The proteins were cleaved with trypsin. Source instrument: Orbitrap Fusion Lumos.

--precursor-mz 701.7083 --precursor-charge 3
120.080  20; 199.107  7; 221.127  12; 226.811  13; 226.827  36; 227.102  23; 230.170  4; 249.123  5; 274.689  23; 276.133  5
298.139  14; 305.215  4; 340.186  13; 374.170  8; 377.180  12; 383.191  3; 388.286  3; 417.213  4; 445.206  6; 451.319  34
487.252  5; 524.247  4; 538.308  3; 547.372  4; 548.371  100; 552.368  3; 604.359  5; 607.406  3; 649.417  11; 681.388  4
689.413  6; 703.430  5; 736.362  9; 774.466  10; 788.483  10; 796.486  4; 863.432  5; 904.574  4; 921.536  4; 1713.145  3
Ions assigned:
  120.080 immonium F
  199.107 int TP
  221.127 a2+
  227.102 int PE
  249.123 b2+
  274.689 y2++
  276.133 int FQ
  298.139 int PEA
  305.215 whole tag
  340.186 int PEI
  374.170 int FPE
  377.180 b3+
  417.213 int AFTP
  445.206 int FPEA
  451.319 y1+
  487.252 int FPEI
  524.247 b4+
  538.308 y7-H2O++
  548.371 y2+
  649.417 y3+
  796.486 y4+
  863.432 b7+
Proposed peptide: TFQFPEIFPEAFTPK[TMTpro] [very high, 99%]
Mods: a TMTpro tag on K15
Calculated monoisotopic mass: 2102.1049 Da
Backbone bonds with an ion: 8 of 14
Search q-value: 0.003
Source protein: Cytidine deaminase (cdd, Q6MKE7)
Residues: 117-131
Taxon: Bdellovibrio bacteriovorus